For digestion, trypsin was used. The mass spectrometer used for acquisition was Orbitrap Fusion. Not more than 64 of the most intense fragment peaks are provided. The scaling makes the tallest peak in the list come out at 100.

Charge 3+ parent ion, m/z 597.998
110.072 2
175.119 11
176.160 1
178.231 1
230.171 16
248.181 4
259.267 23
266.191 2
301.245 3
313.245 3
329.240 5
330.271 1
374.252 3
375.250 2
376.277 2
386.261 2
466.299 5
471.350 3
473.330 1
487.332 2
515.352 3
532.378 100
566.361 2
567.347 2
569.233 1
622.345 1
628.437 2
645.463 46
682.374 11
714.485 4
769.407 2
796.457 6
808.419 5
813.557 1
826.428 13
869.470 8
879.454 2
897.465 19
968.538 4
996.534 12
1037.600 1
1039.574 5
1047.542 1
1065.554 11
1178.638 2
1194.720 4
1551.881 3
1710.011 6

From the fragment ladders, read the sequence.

Taking the precursor at m/z 597.998 with its charge of 3+, we get a neutral mass of 1790.972 Da.

Starting from water plus a proton (19.018), the y series reads from the C-terminus:
y1 175.119: +156.101 = R
y2 532.378: +357.259 = K(+229.16)
y3 645.463: +113.085 = L/I
y4 796.457: +150.994 = C(+47.98)
Interval from the last y ion to the full peptide (MH+): 995.52 = unidentified residues

Reading the b ions from the N-terminus, with a proton (1.007) as the start:
b1 329.240: +328.233 = V with the terminal +229.16
b2 466.299: +137.059 = H
b3 567.347: +101.048 = T
b4 682.374: +115.027 = D
b5 769.407: +87.033 = S
b6 826.428: +57.021 = G
b7 897.465: +71.037 = A
b8 996.534: +99.069 = V

Assigned peptide (+229.16)-VHTDSGAVC(+47.98)LK(+229.16)R, theoretical mass 1790.971 Da. These steps cannot tell L from I.

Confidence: probable, 90%
Fragment assignments: 110.07 = Imm-H; 175.12 = y1; 230.17 = intact tag; 301.25 = a1; 329.24 = b1; 466.30 = b2; 471.35 = int(LK(+229.16)); 515.35 = y2-NH3; 532.38 = y2; 567.35 = b3; 622.35 = int(C(+47.98)LK(+229.16)); 628.44 = y3-NH3; 645.46 = y3; 682.37 = b4; 769.41 = b5; 796.46 = y4; 808.42 = b6-H2O; 826.43 = b6; 869.47 = a7; 879.45 = b7-H2O; 897.47 = b7; 968.54 = a8; 996.53 = b8